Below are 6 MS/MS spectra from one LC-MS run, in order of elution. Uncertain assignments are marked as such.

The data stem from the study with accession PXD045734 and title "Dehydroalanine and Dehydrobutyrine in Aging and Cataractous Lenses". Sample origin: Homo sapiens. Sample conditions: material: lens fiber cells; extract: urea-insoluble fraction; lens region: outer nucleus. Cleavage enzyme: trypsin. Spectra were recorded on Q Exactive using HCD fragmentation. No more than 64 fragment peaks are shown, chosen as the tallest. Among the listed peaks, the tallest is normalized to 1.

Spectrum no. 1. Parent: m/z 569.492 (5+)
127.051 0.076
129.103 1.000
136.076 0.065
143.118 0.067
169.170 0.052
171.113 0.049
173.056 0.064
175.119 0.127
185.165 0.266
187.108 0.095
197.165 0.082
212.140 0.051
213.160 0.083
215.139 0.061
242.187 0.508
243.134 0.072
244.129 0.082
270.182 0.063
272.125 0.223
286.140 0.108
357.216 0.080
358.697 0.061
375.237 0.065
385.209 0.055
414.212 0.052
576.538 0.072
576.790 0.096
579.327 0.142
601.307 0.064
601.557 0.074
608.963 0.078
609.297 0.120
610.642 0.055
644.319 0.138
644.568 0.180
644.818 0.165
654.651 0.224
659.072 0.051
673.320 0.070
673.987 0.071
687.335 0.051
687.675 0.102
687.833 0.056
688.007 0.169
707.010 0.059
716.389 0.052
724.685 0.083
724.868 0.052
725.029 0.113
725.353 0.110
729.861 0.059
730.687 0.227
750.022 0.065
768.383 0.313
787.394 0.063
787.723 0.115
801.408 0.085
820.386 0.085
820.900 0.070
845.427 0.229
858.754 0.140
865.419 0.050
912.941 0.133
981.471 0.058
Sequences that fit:
#1 VLGDVIE[+57.0215]VHGKHEERQDEHGFISR [30%]
#2 VLGDVIEVH[+57.0215]GKHEERQDEHGFISR [20%]
#3 VLGD[+57.0215]VIEVHGKHEERQDEHGFISR [10%]
#4 [+57.0215]-VLGDVIEVHGKHEERQDEHGFISR [5%]
#5 something else [35%]
Localization is not certain.
Marked peaks, taking the likeliest candidate:
127.051 0.076 "?"
129.103 1.000 "?"
136.076 0.065 "?"
143.118 0.067 "?"
169.170 0.052 "?"
171.113 0.049 "?"
173.056 0.064 "?"
175.119 0.127 "y1"
185.165 0.266 "a2"
187.108 0.095 "?"
197.165 0.082 "?"
212.140 0.051 "?"
213.160 0.083 "b2"
215.139 0.061 "?"
242.187 0.508 "a3"
243.134 0.072 "?"
244.129 0.082 "?"
270.182 0.063 "b3"
272.125 0.223 "internal-GDV"
286.140 0.108 "internal-LGD"
357.216 0.080 "a4"
358.697 0.061 "y6++"
375.237 0.065 "y3"
385.209 0.055 "b4"
414.212 0.052 "y7-H2O++"
576.538 0.072 "?"
576.790 0.096 "?"
579.327 0.142 "y5"
601.307 0.064 "?"
601.557 0.074 "?"
608.963 0.078 "y15+++"
609.297 0.120 "y15+++ iso1"
610.642 0.055 "?"
644.319 0.138 "?"
644.568 0.180 "?"
644.818 0.165 "?"
654.651 0.224 "y16+++"
659.072 0.051 "?"
673.320 0.070 "?"
673.987 0.071 "?"
687.335 0.051 "y11++"
687.675 0.102 "y17+++"
687.833 0.056 "y11++ iso1"
688.007 0.169 "y17+++ iso1"
707.010 0.059 "?"
716.389 0.052 "y6"
724.685 0.083 "?"
724.868 0.052 "?"
725.029 0.113 "?"
725.353 0.110 "?"
729.861 0.059 "?"
730.687 0.227 "?"
750.022 0.065 "?"
768.383 0.313 "?"
787.394 0.063 "y19+++"
787.723 0.115 "y19+++ iso1"
801.408 0.085 "?"
820.386 0.085 "y13++"
820.900 0.070 "?"
845.427 0.229 "y7"
858.754 0.140 "y21+++"
865.419 0.050 "?"
912.941 0.133 "y15++"
981.471 0.058 "y16++"

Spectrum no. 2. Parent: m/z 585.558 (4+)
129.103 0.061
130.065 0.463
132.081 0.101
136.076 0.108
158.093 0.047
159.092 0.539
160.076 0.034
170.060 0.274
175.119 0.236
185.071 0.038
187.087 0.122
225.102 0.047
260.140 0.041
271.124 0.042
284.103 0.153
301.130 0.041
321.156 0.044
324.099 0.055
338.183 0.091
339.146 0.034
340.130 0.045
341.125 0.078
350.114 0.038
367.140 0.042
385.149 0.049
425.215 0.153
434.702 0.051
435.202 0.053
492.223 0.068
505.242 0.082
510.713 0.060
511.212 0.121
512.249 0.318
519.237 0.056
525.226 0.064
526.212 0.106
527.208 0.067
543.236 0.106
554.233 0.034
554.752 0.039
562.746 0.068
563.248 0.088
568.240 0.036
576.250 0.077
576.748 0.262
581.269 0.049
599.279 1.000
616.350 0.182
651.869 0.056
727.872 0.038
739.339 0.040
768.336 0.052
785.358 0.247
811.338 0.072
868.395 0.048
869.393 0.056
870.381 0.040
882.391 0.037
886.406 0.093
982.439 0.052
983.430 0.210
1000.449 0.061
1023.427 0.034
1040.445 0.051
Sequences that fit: unknown

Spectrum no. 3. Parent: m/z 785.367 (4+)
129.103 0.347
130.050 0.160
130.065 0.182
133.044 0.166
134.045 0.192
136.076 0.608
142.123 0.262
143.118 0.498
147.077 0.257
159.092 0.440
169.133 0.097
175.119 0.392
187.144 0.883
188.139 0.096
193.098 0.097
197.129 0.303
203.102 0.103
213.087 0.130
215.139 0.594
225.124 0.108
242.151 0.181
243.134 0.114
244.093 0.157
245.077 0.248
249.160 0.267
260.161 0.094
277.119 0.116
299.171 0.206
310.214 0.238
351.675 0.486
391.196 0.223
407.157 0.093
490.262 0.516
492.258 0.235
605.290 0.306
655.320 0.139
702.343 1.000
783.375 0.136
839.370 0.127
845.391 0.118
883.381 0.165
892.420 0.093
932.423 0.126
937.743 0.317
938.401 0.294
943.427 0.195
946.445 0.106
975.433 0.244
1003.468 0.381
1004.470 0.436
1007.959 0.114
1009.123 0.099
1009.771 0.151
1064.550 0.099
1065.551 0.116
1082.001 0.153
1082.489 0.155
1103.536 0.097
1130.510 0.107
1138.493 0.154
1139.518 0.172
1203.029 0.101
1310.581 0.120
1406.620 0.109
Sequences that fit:
#1 ITIYDQENFQ[+0.9840]GKRMEFTSSC[+57.0215]PN[+0.9840]VSER [60%]
#2 ITIYDQENFQGKRMEFTSSC[+57.0215]PN[+0.9840]VSER picked at isotope +1 [20%]
#3 ITIYDQEN[+0.9840]FQGKRMEFTSSC[+57.0215]PN[+0.9840]VSER [15%]
Protein's organism: Homo sapiens
Marked peaks, taking the likeliest candidate:
129.103 0.347 "?"
130.050 0.160 "?"
130.065 0.182 "?"
133.044 0.166 "Imm-C(cam)"
134.045 0.192 "?"
136.076 0.608 "Imm-Y"
142.123 0.262 "?"
143.118 0.498 "?"
147.077 0.257 "?"
159.092 0.440 "?"
169.133 0.097 "?"
175.119 0.392 "y1"
187.144 0.883 "a2"
188.139 0.096 "?"
193.098 0.097 "?"
197.129 0.303 "b2-H2O"
203.102 0.103 "?"
213.087 0.130 "internal-PN[+0.9840]"
215.139 0.594 "b2"
225.124 0.108 "?"
242.151 0.181 "?"
243.134 0.114 "?"
244.093 0.157 "internal-DQ"
245.077 0.248 "?"
249.160 0.267 "?"
260.161 0.094 "?"
277.119 0.116 "internal-FQ[+0.9840]"
299.171 0.206 "?"
310.214 0.238 "b3-H2O"
351.675 0.486 "y6++"
391.196 0.223 "y3"
407.157 0.093 "internal-YDQ"
490.262 0.516 "y4"
492.258 0.235 "?"
605.290 0.306 "y5"
655.320 0.139 "?"
702.343 1.000 "y6"
783.375 0.136 "?"
839.370 0.127 "?"
845.391 0.118 "b21+++"
883.381 0.165 "y22+++"
892.420 0.093 "?"
932.423 0.126 "?"
937.743 0.317 "y23+++"
938.401 0.294 "?"
943.427 0.195 "y16++"
946.445 0.106 "?"
975.433 0.244 "y24+++"
1003.468 0.381 "?"
1004.470 0.436 "?"
1007.959 0.114 "y17++"
1009.123 0.099 "y25+++"
1009.771 0.151 "?"
1064.550 0.099 "?"
1065.551 0.116 "?"
1082.001 0.153 "?"
1082.489 0.155 "?"
1103.536 0.097 "?"
1130.510 0.107 "b19-NH3++"
1138.493 0.154 "y19++"
1139.518 0.172 "?"
1203.029 0.101 "y20++"
1310.581 0.120 "b11"
1406.620 0.109 "?"

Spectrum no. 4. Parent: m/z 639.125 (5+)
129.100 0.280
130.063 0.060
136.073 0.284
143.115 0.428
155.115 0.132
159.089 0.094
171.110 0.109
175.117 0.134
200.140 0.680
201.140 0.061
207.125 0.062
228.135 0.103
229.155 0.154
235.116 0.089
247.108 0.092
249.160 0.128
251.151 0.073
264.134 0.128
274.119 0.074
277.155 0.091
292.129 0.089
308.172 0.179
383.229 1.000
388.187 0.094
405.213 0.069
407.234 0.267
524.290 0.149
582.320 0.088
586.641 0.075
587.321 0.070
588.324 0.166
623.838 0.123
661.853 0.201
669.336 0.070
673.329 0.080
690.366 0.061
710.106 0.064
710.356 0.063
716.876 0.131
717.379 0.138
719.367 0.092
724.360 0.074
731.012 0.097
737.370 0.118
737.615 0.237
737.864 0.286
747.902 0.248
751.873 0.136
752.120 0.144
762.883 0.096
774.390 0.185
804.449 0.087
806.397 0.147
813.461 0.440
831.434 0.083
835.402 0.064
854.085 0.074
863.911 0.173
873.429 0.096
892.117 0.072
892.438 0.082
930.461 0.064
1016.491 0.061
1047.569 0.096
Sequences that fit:
#1 [+57.0215]-GLQYLLEKGDYKDSSDFGAPHPQVQSVR [15%]
#2 GLQYLLEK[+57.0215]GDYKDSSDFGAPHPQVQSVR [10%]
#3 GLQYLLEKGDYK[+57.0215]DSSDFGAPHPQVQSVR [5%]
#4 something else [70%]
Localization is not certain.
Marked peaks, taking the likeliest candidate:
129.100 0.280 "?"
130.063 0.060 "?"
136.073 0.284 "Imm-Y"
143.115 0.428 "?"
155.115 0.132 "?"
159.089 0.094 "?"
171.110 0.109 "?"
175.117 0.134 "y1"
200.140 0.680 "a2"
201.140 0.061 "?"
207.125 0.062 "?"
228.135 0.103 "b2"
229.155 0.154 "?"
235.116 0.089 "?"
247.108 0.092 "?"
249.160 0.128 "?"
251.151 0.073 "?"
264.134 0.128 "?"
274.119 0.074 "?"
277.155 0.091 "?"
292.129 0.089 "?"
308.172 0.179 "?"
383.229 1.000 "?"
388.187 0.094 "?"
405.213 0.069 "internal-LQY"
407.234 0.267 "y7++"
524.290 0.149 "y9++"
582.320 0.088 "?"
586.641 0.075 "?"
587.321 0.070 "?"
588.324 0.166 "y11++"
623.838 0.123 "?"
661.853 0.201 "y12++"
669.336 0.070 "b11++"
673.329 0.080 "y18+++"
690.366 0.061 "?"
710.106 0.064 "?"
710.356 0.063 "y13-H2O++"
716.876 0.131 "?"
717.379 0.138 "?"
719.367 0.092 "y13++"
724.360 0.074 "?"
731.012 0.097 "?"
737.370 0.118 "?"
737.615 0.237 "?"
737.864 0.286 "?"
747.902 0.248 "?"
751.873 0.136 "?"
752.120 0.144 "?"
762.883 0.096 "y14++"
774.390 0.185 "?"
804.449 0.087 "?"
806.397 0.147 "y15++"
813.461 0.440 "y7"
831.434 0.083 "?"
835.402 0.064 "?"
854.085 0.074 "y23+++"
863.911 0.173 "y16++"
873.429 0.096 "?"
892.117 0.072 "?"
892.438 0.082 "?"
930.461 0.064 "?"
1016.491 0.061 "?"
1047.569 0.096 "y9"

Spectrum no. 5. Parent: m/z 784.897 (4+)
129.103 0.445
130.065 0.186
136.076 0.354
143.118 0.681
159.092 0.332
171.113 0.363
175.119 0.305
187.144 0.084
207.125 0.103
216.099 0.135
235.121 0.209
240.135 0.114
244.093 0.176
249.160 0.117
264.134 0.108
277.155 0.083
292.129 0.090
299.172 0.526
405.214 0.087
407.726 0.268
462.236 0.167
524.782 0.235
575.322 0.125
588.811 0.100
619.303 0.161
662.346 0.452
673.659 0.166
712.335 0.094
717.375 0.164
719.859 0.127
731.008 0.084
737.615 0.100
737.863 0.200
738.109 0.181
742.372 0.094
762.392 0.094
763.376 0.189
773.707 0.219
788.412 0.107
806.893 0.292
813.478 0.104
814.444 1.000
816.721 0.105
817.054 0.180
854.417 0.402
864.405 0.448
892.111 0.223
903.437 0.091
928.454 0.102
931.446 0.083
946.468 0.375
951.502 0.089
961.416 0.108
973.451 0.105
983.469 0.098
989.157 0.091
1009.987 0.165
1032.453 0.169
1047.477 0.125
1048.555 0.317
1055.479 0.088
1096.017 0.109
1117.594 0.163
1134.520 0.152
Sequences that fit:
#1 GLQYLLEKGDYKDSSDFGAPHPQ[+0.9840]VQSVR picked at isotope +1 [90%]
Explained intensity: 74%; Protein's organism: Homo sapiens
Marked peaks:
129.103 0.445 "?"
130.065 0.186 "?"
136.076 0.354 "Imm-Y"
143.118 0.681 "a2"
159.092 0.332 "?"
171.113 0.363 "b2"
175.119 0.305 "y1"
187.144 0.084 "?"
207.125 0.103 "internal-PH-CO"
216.099 0.135 "internal-QS"
235.121 0.209 "internal-PH"
240.135 0.114 "?"
244.093 0.176 "?"
249.160 0.117 "internal-YL-CO"
264.134 0.108 "internal-QY-CO"
277.155 0.083 "internal-YL"
292.129 0.090 "internal-QY"
299.172 0.526 "b3"
405.214 0.087 "internal-LQY"
407.726 0.268 "y7++"
462.236 0.167 "b4"
524.782 0.235 "y9++"
575.322 0.125 "b5"
588.811 0.100 "y11++"
619.303 0.161 "y17+++"
662.346 0.452 "y12++"
673.659 0.166 "y18+++"
712.335 0.094 "?"
717.375 0.164 "?"
719.859 0.127 "y13++"
731.008 0.084 "y20+++"
737.615 0.100 "?"
737.863 0.200 "?"
738.109 0.181 "?"
742.372 0.094 "?"
762.392 0.094 "b13++"
763.376 0.189 "y14++"
773.707 0.219 "y21+++"
788.412 0.107 "?"
806.893 0.292 "y15++"
813.478 0.104 "?"
814.444 1.000 "y7"
816.721 0.105 "y22+++"
817.054 0.180 "y22+++ iso1"
854.417 0.402 "y23+++"
864.405 0.448 "y16++"
892.111 0.223 "y24+++"
903.437 0.091 "?"
928.454 0.102 "y17++"
931.446 0.083 "?"
946.468 0.375 "y25+++"
951.502 0.089 "y8"
961.416 0.108 "?"
973.451 0.105 "?"
983.469 0.098 "?"
989.157 0.091 "y26+++"
1009.987 0.165 "y18++"
1032.453 0.169 "?"
1047.477 0.125 "?"
1048.555 0.317 "y9"
1055.479 0.088 "?"
1096.017 0.109 "y20++"
1117.594 0.163 "b10"
1134.520 0.152 "?"

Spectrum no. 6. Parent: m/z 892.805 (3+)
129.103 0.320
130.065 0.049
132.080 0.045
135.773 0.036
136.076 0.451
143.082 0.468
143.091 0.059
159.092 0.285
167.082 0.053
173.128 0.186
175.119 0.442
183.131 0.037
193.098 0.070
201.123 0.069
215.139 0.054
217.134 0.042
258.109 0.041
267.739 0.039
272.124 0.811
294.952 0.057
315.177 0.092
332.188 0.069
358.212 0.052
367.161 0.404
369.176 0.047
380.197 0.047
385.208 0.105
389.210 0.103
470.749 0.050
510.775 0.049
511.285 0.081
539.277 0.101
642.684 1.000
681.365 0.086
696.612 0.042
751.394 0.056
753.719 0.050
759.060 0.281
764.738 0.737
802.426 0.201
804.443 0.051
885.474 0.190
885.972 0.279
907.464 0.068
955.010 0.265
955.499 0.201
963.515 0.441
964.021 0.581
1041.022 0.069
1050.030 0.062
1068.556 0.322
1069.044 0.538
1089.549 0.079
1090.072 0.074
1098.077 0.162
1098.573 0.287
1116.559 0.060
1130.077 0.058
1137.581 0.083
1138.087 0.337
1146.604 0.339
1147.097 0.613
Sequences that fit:
#1 AAELPPGN[+0.9840]YRLVVFELENFQGRR [75%]
#2 AAELPPGNYRLVVFELEN[+0.9840]FQGRR [5%]
#3 something else [20%]
Localization is not certain.
Marked peaks, taking the likeliest candidate:
129.103 0.320 "?"
130.065 0.049 "?"
132.080 0.045 "?"
135.773 0.036 "?"
136.076 0.451 "Imm-Y"
143.082 0.468 "b2"
143.091 0.059 "?"
159.092 0.285 "?"
167.082 0.053 "?"
173.128 0.186 "?"
175.119 0.442 "y1"
183.131 0.037 "?"
193.098 0.070 "?"
201.123 0.069 "?"
215.139 0.054 "?"
217.134 0.042 "?"
258.109 0.041 "?"
267.739 0.039 "?"
272.124 0.811 "b3"
294.952 0.057 "?"
315.177 0.092 "?"
332.188 0.069 "y5++"
358.212 0.052 "?"
367.161 0.404 "internal-PPGN[+0.9840]"
369.176 0.047 "?"
380.197 0.047 "?"
385.208 0.105 "b4"
389.210 0.103 "y6++"
470.749 0.050 "?"
510.775 0.049 "?"
511.285 0.081 "?"
539.277 0.101 "?"
642.684 1.000 "?"
681.365 0.086 "?"
696.612 0.042 "?"
751.394 0.056 "?"
753.719 0.050 "?"
759.060 0.281 "?"
764.738 0.737 "?"
802.426 0.201 "y20+++"
804.443 0.051 "?"
885.474 0.190 "?"
885.972 0.279 "b16++"
907.464 0.068 "?"
955.010 0.265 "y15-NH3++"
955.499 0.201 "?"
963.515 0.441 "y15++"
964.021 0.581 "y15++ iso1"
1041.022 0.069 "y17-NH3++"
1050.030 0.062 "?"
1068.556 0.322 "?"
1069.044 0.538 "?"
1089.549 0.079 "y18-NH3++"
1090.072 0.074 "?"
1098.077 0.162 "y18++"
1098.573 0.287 "y18++ iso1"
1116.559 0.060 "?"
1130.077 0.058 "?"
1137.581 0.083 "?"
1138.087 0.337 "y19-NH3++"
1146.604 0.339 "y19++"
1147.097 0.613 "y19++ iso1"